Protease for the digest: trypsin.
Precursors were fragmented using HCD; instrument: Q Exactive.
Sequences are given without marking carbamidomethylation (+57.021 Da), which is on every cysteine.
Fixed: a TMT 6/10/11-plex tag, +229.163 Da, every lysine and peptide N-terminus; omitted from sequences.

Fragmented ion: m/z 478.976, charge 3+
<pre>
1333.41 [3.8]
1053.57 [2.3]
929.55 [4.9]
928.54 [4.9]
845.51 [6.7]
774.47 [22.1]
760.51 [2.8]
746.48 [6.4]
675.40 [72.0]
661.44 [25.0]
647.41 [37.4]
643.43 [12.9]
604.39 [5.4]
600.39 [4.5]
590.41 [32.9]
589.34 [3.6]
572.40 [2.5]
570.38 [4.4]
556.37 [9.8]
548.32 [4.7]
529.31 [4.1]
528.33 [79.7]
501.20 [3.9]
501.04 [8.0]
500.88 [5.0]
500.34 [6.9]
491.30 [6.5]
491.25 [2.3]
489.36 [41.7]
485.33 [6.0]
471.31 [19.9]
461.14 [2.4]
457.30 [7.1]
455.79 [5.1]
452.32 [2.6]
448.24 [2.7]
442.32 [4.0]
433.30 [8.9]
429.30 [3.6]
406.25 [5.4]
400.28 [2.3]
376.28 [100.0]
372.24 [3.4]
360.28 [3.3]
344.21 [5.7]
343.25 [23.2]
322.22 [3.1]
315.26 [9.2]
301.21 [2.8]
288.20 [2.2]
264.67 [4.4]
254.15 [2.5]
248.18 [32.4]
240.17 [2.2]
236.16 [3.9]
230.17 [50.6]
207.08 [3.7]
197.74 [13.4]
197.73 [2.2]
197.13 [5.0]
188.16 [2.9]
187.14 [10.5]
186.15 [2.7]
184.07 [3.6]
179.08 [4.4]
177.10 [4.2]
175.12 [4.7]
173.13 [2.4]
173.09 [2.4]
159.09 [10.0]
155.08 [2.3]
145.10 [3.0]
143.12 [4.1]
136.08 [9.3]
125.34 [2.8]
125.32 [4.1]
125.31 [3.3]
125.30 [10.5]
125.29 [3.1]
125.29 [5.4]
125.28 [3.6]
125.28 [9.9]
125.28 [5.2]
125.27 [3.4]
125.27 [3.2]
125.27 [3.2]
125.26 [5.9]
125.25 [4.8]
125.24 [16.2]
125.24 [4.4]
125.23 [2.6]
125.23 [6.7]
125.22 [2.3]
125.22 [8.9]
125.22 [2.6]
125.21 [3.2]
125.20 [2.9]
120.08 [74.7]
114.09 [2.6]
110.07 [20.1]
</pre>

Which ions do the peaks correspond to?
376.28 = y1; 528.33 = b3; 120.08 = immonium F; 675.40 = b4; 230.17 = cleaved tag; 489.36 = y2; 647.41 = a4; 590.41 = y3; 661.44 = y4; 343.25 = b1; 774.47 = b5; 471.31 = b2; 643.43 = y4-H2O; 315.26 = a1; 500.34 = a3; 845.51 = b6; 746.48 = a5; 929.55 = b7-H2O isotope; 928.54 = b7-H2O; 372.24 = y5-NH3²⁺; 322.22 = y4-H2O²⁺; 145.10 = int AT-CO; 760.51 = y5; 572.40 = y3-H2O; 173.09 = int AT; 155.08 = int AT-H2O

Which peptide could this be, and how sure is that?
LQGFVATLK, 99%

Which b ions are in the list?
b1, b2, b3, b4, b5 and b6.

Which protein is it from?
Cold shock domain containing E1 (CSDE1, A0A8C5AM93), residues 589 to 597.